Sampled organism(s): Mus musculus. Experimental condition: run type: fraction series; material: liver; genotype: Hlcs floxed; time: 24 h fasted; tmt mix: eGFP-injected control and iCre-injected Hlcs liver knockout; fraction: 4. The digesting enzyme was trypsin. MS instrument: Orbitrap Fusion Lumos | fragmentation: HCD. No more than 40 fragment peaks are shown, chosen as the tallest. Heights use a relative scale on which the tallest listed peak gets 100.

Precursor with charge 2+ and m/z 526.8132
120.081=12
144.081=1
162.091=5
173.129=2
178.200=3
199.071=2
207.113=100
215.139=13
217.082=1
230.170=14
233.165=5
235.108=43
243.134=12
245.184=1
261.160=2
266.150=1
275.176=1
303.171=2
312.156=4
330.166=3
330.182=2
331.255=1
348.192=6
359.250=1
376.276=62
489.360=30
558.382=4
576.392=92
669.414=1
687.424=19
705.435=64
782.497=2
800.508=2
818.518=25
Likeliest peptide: SFLESLK[TMT6plex] - almost certain, 99%
Modifications: a TMT 6/10/11-plex tag on K7; Calculated mass: 1051.6117 Da; Precursor error: +0.2 ppm; Backbone bonds with an ion: 5 of 6; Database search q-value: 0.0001; Precursor neutral mass: 1051.612 Da; Residues whose order the peaks leave open: S1-F2
Explained peaks:
120.08 immonium F
199.07 internal-ES-H2O
207.11 a2+
215.14 internal-LE-CO
217.08 internal-ES
230.17 tag ion
233.17 internal-FL-CO
235.11 b2+
243.13 internal-LE
261.16 internal-FL
312.16 internal-LES-H2O
330.17 internal-LES
330.18 b3-H2O+
348.19 b3+
359.25 y1-NH3+
376.28 y1+
489.36 y2+
558.38 y3-H2O+
576.39 y3+
687.42 y4-H2O+
705.44 y4+
800.51 y5-H2O+
818.52 y5+